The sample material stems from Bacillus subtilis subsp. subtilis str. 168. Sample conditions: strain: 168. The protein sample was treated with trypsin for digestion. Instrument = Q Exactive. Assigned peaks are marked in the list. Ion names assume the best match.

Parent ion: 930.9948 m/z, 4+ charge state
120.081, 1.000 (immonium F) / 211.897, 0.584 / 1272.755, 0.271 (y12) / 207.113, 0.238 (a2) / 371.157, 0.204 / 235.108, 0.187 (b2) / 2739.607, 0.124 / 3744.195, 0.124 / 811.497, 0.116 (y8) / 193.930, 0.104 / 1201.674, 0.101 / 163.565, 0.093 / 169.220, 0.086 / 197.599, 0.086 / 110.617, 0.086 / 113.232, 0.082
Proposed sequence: FSDSVLLTDETIKEIEDISELAPLHNPANIVGIK
Est. probability: 60%
Alternatives: none of these, 40%